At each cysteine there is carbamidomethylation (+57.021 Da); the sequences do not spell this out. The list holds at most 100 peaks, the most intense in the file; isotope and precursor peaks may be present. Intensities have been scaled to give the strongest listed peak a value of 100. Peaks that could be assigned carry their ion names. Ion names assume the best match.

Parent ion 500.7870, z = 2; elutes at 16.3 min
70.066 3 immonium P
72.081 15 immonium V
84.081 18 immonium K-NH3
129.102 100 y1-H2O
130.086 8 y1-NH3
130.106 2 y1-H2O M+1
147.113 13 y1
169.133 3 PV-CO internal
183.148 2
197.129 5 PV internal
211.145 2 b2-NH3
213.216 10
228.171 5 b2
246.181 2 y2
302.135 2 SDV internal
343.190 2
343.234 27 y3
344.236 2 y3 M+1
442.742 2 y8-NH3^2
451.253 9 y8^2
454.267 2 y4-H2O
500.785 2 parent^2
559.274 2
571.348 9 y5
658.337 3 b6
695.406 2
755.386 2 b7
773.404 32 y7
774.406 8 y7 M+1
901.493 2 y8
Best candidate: VKSDVEPVK
How sure: confident
Theoretical neutral mass: 999.5601 Da; Share of listed intensity explained: 94%; Order taken from the database: S3-D4, V5-E6

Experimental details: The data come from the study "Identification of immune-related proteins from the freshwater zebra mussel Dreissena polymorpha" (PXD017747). The sample under study is from Dreissena polymorpha. Protease: trypsin. Measured on Q Exactive HF.